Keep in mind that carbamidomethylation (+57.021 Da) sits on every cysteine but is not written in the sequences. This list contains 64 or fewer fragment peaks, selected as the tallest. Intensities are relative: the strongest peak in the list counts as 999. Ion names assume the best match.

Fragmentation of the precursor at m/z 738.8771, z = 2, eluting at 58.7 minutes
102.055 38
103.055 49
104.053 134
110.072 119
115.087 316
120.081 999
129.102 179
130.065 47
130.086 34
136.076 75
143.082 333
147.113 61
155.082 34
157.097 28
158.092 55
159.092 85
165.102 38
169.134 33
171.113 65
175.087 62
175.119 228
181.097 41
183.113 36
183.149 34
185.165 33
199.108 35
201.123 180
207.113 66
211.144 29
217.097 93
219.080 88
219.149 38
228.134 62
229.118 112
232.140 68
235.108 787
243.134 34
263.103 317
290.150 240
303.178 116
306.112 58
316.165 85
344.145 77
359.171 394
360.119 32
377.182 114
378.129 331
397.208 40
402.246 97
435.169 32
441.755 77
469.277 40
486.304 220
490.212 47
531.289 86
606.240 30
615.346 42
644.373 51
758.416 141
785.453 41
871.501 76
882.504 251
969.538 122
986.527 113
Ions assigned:
* 175.119 = y(1)
* 232.140 = y(2)
* 303.178 = y(3)
* 402.246 = y(4)
* 531.289 = y(5)
* 644.373 = y(6)
* 758.416 = y(7)
* 871.501 = y(8)
* 986.527 = y(9)
* 263.103 = b(2)
* 378.129 = b(3)
* 606.240 = b(5)
* 158.092 = y(1)-NH3
* 360.119 = b(3)-H2O
* 235.108 = a(2)
* 171.113 = int. VA
* 201.123 = int. DL-CO
* 228.134 = int. IN
* 229.118 = int. DL
* 243.134 = int. LE
* 344.145 = int. DLD
* 102.055 = immonium E
* 120.081 = immonium F
ID: DFDLDINLEVAGR
Conf.: good, 90%
Modified residues: none
Theoretical neutral mass: 1475.7256 Da
Intensity explained: 51%
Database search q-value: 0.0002
Order not shown by the fragments: D1-F2

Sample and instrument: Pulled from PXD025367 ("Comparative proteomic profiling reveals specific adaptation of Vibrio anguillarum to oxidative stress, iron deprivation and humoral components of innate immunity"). Sample details: organism: Vibrio anguillarum. Protease: trypsin. Mass spectrometer Q Exactive, fragmentation HCD.